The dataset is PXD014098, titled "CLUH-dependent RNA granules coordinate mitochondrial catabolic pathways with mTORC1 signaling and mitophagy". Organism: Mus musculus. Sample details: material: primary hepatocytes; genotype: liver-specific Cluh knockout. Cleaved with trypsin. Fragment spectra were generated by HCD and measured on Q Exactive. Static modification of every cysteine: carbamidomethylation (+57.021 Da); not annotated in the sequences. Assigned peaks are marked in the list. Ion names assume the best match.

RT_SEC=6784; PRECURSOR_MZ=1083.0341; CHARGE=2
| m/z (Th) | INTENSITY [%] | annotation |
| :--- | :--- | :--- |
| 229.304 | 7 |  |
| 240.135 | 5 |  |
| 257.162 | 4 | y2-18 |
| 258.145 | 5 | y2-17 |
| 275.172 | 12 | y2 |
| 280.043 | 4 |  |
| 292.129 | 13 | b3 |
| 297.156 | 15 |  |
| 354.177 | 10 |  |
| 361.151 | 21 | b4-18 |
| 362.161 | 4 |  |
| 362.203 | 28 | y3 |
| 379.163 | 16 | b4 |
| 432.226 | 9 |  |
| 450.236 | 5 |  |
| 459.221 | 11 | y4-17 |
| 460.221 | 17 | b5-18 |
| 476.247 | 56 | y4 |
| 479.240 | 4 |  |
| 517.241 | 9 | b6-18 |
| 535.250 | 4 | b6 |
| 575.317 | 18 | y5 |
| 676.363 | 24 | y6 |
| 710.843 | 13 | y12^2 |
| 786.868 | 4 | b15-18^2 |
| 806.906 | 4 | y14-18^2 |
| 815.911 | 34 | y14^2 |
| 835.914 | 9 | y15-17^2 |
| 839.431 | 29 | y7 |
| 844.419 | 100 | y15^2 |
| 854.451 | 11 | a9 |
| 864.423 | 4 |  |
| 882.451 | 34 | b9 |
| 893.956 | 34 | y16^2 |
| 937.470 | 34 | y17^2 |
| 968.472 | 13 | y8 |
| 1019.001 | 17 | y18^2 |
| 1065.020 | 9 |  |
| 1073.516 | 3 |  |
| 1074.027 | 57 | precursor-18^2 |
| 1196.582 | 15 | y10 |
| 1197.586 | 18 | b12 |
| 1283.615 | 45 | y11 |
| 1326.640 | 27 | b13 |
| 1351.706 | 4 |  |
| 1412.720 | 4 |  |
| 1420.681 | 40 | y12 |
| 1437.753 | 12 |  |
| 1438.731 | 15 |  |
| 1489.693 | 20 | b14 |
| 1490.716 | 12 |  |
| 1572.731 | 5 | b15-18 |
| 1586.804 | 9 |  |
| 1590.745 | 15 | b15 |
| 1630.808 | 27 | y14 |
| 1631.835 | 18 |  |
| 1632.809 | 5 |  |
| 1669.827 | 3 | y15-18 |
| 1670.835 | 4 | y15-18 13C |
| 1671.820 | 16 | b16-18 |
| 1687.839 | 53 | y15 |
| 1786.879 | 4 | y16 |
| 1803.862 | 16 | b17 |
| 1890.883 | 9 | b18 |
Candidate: GAYSVGPLHSDLEYTVNSQK (prob. 99%)
Modified residues: none; Elemental formula: C95H145N25O33; Bond coverage: 15 of 19; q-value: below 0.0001; From protein: BOS complex subunit NOMO1 (Nomo1, Q6GQT9); Species: Mus musculus; Measured neutral mass: 2164.054 Da